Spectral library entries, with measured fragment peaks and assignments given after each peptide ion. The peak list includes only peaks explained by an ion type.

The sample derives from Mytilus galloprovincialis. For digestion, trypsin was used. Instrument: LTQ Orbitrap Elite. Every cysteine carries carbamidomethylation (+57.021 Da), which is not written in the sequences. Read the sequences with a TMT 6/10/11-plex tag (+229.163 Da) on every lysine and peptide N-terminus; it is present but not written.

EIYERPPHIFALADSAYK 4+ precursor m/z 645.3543
110.069 (I=8) [immonium H]
120.080 (I=20) [immonium F]
136.075 (I=22) [immonium Y]
230.170 (I=55) [cleaved tag]
359.212 (I=11) [b(1)]
376.275 (I=71) [y(1)]
460.755 (I=12) [b(5)²⁺]
472.295 (I=6) [b(2)]
539.338 (I=63) [y(2)]
557.809 (I=6) [b(7)²⁺]
610.374 (I=15) [y(3)]
697.408 (I=11) [y(4)]
812.435 (I=10) [y(5)]
903.474 (I=8) [b(5)-NH3]
1223.672 (I=46) [a(8)]
1251.665 (I=100) [b(8)]
1364.750 (I=21) [b(9)]
1511.818 (I=25) [b(10)]
1582.851 (I=24) [b(11)]
Estimated probability: 99%

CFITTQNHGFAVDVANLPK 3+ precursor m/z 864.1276
110.070 (I=69) [immonium H]
120.080 (I=5) [immonium F]
195.086 (I=9) [int HG]
224.113 (I=6) [int NH-CO]
228.133 (I=7) [int NL]
230.169 (I=49) [cleaved tag]
252.107 (I=10) [int NH]
362.203 (I=7) [a(1)]
376.272 (I=18) [y(1)]
390.198 (I=20) [b(1)]
473.325 (I=100) [y(2)]
537.264 (I=24) [b(2)]
586.412 (I=8) [y(3)]
650.348 (I=40) [b(3)]
700.448 (I=12) [y(4)]
751.394 (I=24) [b(4)]
771.488 (I=12) [y(5)]
834.428 (I=11) [b(5)-H2O]
852.439 (I=13) [b(5)]
962.484 (I=8) [b(6)-H2O]
980.498 (I=20) [b(6)]
985.573 (I=9) [y(7)]
1066.540 (I=10) [a(7)]
1094.539 (I=53) [b(7)]
1288.622 (I=22) [b(9)]
Estimated probability: 99%

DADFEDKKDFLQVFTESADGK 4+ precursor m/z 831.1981
120.080 (I=23) [immonium F]
230.170 (I=100) [cleaved tag]
345.197 (I=14) [b(1)]
376.275 (I=14) [y(1)]
416.235 (I=7) [b(2)]
433.297 (I=89) [y(2)]
531.260 (I=35) [b(3)]
548.324 (I=55) [y(3)]
584.650 (I=10) [b(9)³⁺]
619.361 (I=35) [y(4)]
706.395 (I=46) [y(5)]
714.056 (I=18) [b(12)³⁺]
835.435 (I=31) [y(6)]
922.398 (I=26) [b(6)]
936.483 (I=51) [y(7)]
1083.553 (I=28) [y(8)]
1182.614 (I=13) [y(9)]
Estimated probability: 99%

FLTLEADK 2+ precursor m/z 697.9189
120.081 (I=3) [immonium F]
230.170 (I=100) [cleaved tag]
349.244 (I=16) [a(1)]
376.276 (I=27) [y(1)]
377.238 (I=35) [b(1)]
462.327 (I=5) [a(2)]
490.322 (I=17) [b(2)]
491.301 (I=7) [y(2)]
562.340 (I=11) [y(3)]
563.374 (I=2) [a(3)]
573.362 (I=5) [b(3)-H2O]
591.371 (I=21) [b(3)]
676.455 (I=2) [a(4)]
691.384 (I=8) [y(4)]
704.456 (I=7) [b(4)]
833.498 (I=9) [b(5)]
905.515 (I=7) [y(6)]
1019.560 (I=5) [b(7)]
1394.824 (I=9) [parent]
Estimated probability: 99%

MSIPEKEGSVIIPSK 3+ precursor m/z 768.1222
230.168 (I=97) [cleaved tag]
333.213 (I=12) [a(1)]
361.208 (I=19) [b(1)]
376.273 (I=16) [y(1)]
420.245 (I=7) [a(2)]
430.227 (I=5) [b(2)-H2O]
448.239 (I=45) [b(2)]
463.304 (I=10) [y(2)]
533.328 (I=23) [a(3)]
560.356 (I=100) [y(3)]
561.321 (I=32) [b(3)]
673.439 (I=20) [y(4)]
786.517 (I=6) [y(5)]
857.454 (I=8) [int PEKEGS]
871.521 (I=12) [y(12)²⁺]
1417.762 (I=25) [b(9)]
1488.835 (I=13) [a(10)]
1516.833 (I=34) [b(10)]
1629.919 (I=15) [b(11)]
Estimated probability: 99%

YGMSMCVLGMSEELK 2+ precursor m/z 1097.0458
230.170 (I=100) [cleaved tag]
365.238 (I=20) [a(1)]
376.275 (I=29) [y(1)]
379.110 (I=4) [int SMC]
393.233 (I=12) [b(1)]
450.255 (I=18) [b(2)]
489.361 (I=13) [y(2)]
553.299 (I=13) [a(3)]
581.296 (I=24) [b(3)]
618.404 (I=5) [y(3)]
640.333 (I=7) [a(4)]
668.327 (I=25) [b(4)]
771.372 (I=10) [a(5)]
799.367 (I=15) [b(5)]
834.471 (I=9) [y(5)]
931.403 (I=28) [a(6)]
959.404 (I=30) [b(6)]
1022.539 (I=6) [y(7)]
1030.471 (I=9) [a(7)]
1058.467 (I=23) [b(7)]
1171.549 (I=9) [b(8)]
Estimated probability: 99%